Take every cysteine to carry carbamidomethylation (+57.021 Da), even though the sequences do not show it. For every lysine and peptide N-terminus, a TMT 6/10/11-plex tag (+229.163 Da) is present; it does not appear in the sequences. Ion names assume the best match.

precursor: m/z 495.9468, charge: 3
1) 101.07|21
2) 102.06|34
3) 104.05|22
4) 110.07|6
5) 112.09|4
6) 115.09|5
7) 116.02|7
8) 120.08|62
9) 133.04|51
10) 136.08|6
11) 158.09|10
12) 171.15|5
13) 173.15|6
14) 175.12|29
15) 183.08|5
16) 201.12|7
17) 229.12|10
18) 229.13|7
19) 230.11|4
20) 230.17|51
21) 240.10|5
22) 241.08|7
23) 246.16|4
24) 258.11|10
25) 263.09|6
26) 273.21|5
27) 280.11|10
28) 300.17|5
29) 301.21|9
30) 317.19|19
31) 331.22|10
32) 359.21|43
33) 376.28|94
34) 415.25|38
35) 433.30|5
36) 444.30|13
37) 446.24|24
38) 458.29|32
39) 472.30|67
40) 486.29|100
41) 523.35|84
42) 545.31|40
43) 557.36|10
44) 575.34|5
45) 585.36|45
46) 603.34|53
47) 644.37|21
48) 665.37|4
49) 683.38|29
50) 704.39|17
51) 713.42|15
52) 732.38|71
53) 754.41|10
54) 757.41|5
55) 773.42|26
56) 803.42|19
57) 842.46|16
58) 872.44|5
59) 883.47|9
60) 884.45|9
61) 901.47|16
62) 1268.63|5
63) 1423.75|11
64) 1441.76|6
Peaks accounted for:
imm. Q: 101.07
imm. E: 102.06
imm. R-NH3: 112.09
y1-NH3: 158.09
y1: 175.12
y2-NH3: 229.13
tag ion: 230.17
y2: 246.16
a1: 273.21
y3-NH3: 300.17
b1: 301.21
y3: 317.19
b2: 415.25
y4: 446.24
a3: 458.29
b3: 486.29
y5: 545.31
a4: 557.36
b4: 585.36
y6: 644.37
b5: 713.42
y7: 773.42
b6: 842.46
y8-H2O: 883.47
y8-NH3: 884.45
y8: 901.47
Proposed peptides:
1. ANAVQEVVEAAR [0.99]
Modified residues: only the fixed ones
Molecular formula: C60[13C]4H109N18[15N]O21
Calculated monoisotopic mass: 1484.8150 Da
Explained intensity: 43%
Protein match: Small ribosomal subunit protein uS2 (rpsB, Q0KA16)

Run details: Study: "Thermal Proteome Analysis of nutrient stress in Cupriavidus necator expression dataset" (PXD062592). The sample was obtained from Cupriavidus necator H16. Cells lysed in urea or heated over a 30–100 °C gradient then lysed; tryptic digestion, TMT-10plex labelling for thermal profiling; nano-LC C18, 300 min gradient; Q Exactive positive mode, top-12 DDA HCD; MaxQuant search. The sample: strain: H16; material: cells. Proteolysis: trypsin. Analysis was carried out on Q Exactive. The software merged each recognised isotope cluster into one peak at charge 1.